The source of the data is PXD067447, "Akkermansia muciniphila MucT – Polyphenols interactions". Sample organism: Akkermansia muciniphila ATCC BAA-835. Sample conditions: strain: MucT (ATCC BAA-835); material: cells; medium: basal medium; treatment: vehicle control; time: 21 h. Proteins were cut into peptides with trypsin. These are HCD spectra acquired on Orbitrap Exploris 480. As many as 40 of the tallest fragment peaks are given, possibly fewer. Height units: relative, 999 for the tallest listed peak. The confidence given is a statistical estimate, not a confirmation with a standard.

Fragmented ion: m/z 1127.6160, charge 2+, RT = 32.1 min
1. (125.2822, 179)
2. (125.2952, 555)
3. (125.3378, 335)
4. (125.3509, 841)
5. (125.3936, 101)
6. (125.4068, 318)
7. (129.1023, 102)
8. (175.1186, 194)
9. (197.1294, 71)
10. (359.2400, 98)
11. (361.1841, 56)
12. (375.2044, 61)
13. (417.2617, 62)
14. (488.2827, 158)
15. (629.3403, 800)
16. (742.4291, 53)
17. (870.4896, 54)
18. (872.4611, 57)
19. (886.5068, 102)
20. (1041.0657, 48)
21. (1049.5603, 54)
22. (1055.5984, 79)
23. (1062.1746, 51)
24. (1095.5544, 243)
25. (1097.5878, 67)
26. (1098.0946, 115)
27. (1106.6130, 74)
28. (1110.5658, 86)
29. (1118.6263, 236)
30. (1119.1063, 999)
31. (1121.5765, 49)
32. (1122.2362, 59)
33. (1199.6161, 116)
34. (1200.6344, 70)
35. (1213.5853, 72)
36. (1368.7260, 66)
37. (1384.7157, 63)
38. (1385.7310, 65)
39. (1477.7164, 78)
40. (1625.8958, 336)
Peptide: RFLPDLQGKPSEAVVEELAR
Estimated confidence: 99%
Modifications: none; Chemical formula: C100H164N28O31; Bond coverage: 10 of 19; Residues the ladder does not order: F2-L3, P4-D5, G8-K9, P10-E12, A13-E16, L18-A19
Peak labels:
m/z 175.12: y1
m/z 359.24: y3
m/z 417.26: b3
m/z 488.28: y4
m/z 629.34: b5
m/z 742.43: b6
m/z 870.49: b7
m/z 886.51: y8
m/z 1049.56: y19^2
m/z 1055.60: b9
m/z 1119.11: prec-NH3^2
m/z 1199.62: y11
m/z 1368.73: b12
m/z 1625.90: y15